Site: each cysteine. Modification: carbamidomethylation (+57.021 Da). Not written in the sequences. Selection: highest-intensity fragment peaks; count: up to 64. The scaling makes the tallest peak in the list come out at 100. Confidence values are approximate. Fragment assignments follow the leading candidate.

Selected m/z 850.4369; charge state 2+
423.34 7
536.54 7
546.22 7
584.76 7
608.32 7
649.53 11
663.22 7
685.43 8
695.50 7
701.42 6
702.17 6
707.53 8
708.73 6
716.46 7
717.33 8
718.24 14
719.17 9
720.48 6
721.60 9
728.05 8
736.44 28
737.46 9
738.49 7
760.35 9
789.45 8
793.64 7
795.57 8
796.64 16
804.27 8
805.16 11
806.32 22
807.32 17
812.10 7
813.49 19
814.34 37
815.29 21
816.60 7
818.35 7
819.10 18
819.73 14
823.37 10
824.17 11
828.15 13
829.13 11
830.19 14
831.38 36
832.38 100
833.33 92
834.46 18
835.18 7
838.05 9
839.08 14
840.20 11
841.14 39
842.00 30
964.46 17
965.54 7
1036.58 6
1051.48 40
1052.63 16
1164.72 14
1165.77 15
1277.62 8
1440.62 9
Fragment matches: 608.32 (y6); 1051.48 (y10); 1164.72 (y11 +L); 1277.62 (y12 +I); 1440.62 (y13 +Y); 423.34 (b3 +MKY); 536.54 (b4 +I); 649.53 (b5 +L); 831.38 (b7-H2O); 832.38 (b7-NH3); 718.24 (b6-H2O or y7-H2O); 736.44 (b6 or y7); 964.46 (y9 or b8); 841.14 (precursor-H2O++); 1052.63 (y10 isotope)
Hits: {"MKYILSIDQGTTSSR": "99%"}
Modified residues: none
Chemical formula: C72H122N20O25S
Matched intensity: 36%
Bonds covered: 5 of 14
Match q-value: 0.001
Protein: Glycerol kinase (glpK, O51257)
Location: 1-15
Protein's organism: Borreliella burgdorferi

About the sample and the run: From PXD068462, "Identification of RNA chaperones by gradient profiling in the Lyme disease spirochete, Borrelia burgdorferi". Sample origin: Borreliella burgdorferi. Cell lysate separated on 10-40% glycerol gradient into 20 fractions; filter-aided SDS/urea digestion with trypsin, C18 desalting; nanoAcquity BEH C18 nanoLC, LTQ Orbitrap Velos, top-10 data-dependent CID, label-free. Recorded for this sample: run type: fraction series; strain: B31-5A4; material: cell lysate; medium: BSK-II medium; extract: glycerol gradient 10-40% fraction; fraction: fraction 5. Digested with trypsin. Instrument = LTQ Orbitrap Velos; fragmentation = CID. Fragment tolerance: 0.5 m/z.